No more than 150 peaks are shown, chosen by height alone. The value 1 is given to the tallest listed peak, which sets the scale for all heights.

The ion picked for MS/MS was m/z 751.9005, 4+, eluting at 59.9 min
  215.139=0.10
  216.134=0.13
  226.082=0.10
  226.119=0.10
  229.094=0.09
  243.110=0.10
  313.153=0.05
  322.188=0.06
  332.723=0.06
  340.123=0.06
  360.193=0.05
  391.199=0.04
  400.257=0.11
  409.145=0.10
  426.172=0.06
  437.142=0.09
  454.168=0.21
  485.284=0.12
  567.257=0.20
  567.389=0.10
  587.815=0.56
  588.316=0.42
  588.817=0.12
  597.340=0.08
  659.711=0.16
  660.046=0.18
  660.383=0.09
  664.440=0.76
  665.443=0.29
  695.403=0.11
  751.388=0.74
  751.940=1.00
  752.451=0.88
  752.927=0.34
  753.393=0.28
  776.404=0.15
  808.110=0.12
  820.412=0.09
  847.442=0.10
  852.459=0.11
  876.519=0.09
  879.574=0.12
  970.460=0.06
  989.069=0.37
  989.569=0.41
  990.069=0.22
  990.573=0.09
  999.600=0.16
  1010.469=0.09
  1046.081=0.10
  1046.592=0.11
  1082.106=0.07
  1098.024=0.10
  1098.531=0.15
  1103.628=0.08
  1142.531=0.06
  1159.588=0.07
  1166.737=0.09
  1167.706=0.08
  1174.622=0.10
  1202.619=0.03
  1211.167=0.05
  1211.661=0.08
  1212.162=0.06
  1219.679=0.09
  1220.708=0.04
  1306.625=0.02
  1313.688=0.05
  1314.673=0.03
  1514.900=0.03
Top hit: QNNNLSATANPQTHSFISSLSKPPPLIK
P(correct): 0.90
Modified residues: none
Molecular formula: C132H214N38O42
Calculated monoisotopic mass: 3003.5778 Da
Share of listed intensity explained: 41%
Backbone bonds with an ion: 9 of 27
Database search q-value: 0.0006
Protein's organism: Mus musculus
Stretches of unproven order: Q1-N2, N3-L5, S6-A9, P11-Q12, T13-I17, S18-L20, S21-K22, P24-K28
Annotation: 216.13: internal-SK, 226.08: b2-NH3, 226.12: internal-PQ, 229.09: internal-NN, 243.11: b2, 332.72: y6++, 340.12: b3-NH3, 454.17: b4-NH3, 567.26: b5-NH3, 567.39: y5, 659.71: y18+++, 660.05: y18+++ isotope, 660.38: y18+++ 2nd isotope, 664.44: y6, 665.44: y6 isotope, 876.52: y16++, 879.57: y8, 989.07: y18++, 989.57: y18++ isotope, 990.07: y18++ 2nd isotope, 990.57: y18++ 3rd isotope, 1010.47: b10-H2O, 1046.08: y19++, 1046.59: y19++ isotope, 1098.02: b21-H2O++, 1098.53: b21-NH3++, 1166.74: y11, 1211.17: y23++, 1211.66: y23++ isotope, 1212.16: y23++ 2nd isotope

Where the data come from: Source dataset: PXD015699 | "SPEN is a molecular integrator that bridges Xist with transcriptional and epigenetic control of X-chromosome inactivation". The sample originates from Mus musculus. Sample conditions: material: nuclear extract; extract: GFP-trap immunoprecipitate. Protease for the digest: trypsin. Spectra were acquired by HCD fragmentation; the instrument was Q Exactive HF-X.